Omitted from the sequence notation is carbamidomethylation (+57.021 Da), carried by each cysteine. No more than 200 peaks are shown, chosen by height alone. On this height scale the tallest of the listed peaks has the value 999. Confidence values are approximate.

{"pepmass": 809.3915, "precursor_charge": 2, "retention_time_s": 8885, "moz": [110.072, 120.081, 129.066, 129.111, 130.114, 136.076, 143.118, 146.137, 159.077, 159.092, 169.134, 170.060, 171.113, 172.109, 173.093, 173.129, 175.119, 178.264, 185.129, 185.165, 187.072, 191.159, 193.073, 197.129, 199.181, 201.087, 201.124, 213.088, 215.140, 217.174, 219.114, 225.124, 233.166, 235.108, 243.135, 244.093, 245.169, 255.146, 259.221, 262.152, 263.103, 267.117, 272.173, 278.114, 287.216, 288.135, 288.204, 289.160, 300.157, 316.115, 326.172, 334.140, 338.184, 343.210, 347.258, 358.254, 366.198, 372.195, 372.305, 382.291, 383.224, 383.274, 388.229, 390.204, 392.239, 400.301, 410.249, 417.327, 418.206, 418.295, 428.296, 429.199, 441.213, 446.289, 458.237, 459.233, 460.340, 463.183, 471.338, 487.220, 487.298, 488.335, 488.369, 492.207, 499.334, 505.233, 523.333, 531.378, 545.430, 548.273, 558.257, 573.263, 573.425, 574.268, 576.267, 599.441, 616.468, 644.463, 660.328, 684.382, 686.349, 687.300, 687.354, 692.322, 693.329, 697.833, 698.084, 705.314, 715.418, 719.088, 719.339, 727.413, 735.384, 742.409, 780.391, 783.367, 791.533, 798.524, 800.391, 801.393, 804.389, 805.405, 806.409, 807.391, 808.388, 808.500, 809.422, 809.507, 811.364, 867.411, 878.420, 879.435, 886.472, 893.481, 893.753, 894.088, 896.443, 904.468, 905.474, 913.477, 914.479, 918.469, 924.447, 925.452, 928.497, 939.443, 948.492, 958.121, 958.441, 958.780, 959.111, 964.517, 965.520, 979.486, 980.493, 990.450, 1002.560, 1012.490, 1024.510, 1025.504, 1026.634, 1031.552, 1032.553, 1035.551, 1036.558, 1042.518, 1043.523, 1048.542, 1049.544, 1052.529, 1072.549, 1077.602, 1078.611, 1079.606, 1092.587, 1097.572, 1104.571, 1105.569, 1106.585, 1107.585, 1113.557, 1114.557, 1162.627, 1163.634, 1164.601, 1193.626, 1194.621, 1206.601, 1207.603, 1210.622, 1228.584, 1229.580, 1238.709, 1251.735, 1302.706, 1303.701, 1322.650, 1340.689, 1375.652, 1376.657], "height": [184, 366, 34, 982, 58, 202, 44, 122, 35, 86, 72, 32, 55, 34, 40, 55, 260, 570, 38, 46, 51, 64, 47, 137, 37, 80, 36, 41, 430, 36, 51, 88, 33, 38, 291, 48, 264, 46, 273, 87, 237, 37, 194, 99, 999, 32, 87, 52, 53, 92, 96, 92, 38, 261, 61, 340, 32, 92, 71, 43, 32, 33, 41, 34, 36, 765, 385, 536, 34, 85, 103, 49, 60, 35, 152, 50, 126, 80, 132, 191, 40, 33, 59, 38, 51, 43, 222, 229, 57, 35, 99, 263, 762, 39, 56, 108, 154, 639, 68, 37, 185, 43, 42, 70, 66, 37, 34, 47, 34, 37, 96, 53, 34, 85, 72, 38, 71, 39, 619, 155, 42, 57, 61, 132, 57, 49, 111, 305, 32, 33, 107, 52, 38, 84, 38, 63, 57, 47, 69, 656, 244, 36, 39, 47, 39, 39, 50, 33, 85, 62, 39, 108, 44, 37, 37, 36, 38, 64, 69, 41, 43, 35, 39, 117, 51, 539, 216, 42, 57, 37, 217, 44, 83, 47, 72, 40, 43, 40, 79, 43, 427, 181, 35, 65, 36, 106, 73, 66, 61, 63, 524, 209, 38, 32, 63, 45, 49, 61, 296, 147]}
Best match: ELFDAELNIDDAPR
Estimated probability: 0.99
Also possible: none in contention
Modified residues: none; Theoretical neutral mass: 1616.7682 Da; Mass error: +0.1 ppm; Matched intensity: 33%; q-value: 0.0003; Source protein: Probable D-2-hydroxyacid dehydrogenase protein (RHE_CH00138, Q2KDX3); Residues: 25-38; Order taken from the database: E1-L2
Labelled peaks: y8 = 913.477 | y7 = 800.391 | y9 = 1042.518 | y11 = 1228.584 | a2 = 215.140 | y10 = 1113.557 | immonium F = 120.081 | y12 = 1375.652 | b2 = 243.135 | y5 = 573.263 | y3 = 343.210 | y1 = 175.119 | y8 iso1 = 914.479 | y9 iso1 = 1043.523 | y11 iso1 = 1229.580 | y2 = 272.173 | b4-H2O = 487.220 | y6 = 686.349 | y10 iso1 = 1114.557 | y7 iso1 = 801.393 | y4 = 458.237 | y12 iso1 = 1376.657 | b5-H2O = 558.257 | b3-H2O = 372.195 | internal-DAE = 316.115 | internal-FDA = 334.140 | b2-H2O = 225.124 | internal-FDAE = 463.183 | y9-H2O = 1024.510 | y4-NH3 = 441.213 | y8-NH3 = 896.443 | b5 = 576.267 | internal-DAEL = 429.199 | b6 = 705.314 | y2-NH3 = 255.146 | b4 = 505.233 | b6-H2O = 687.300 | y6 iso1 = 687.354 | y9-H2O iso1 = 1025.504 | y5 iso1 = 574.268 | y7-NH3 = 783.367 | y10-H2O++ = 548.273 | b3 = 390.204

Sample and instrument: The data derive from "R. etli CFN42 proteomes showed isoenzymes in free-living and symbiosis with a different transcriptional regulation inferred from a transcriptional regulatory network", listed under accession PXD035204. Material from Rhizobium etli CFN 42 was analysed. Conditions of this sample: strain: CFN42; material: free-living cells; setting: free-living culture; time: 6 h growth; medium: minimal medium with ammonium chloride and succinate. Digestion protease: trypsin. Instrument: LTQ; fragmentation: HCD.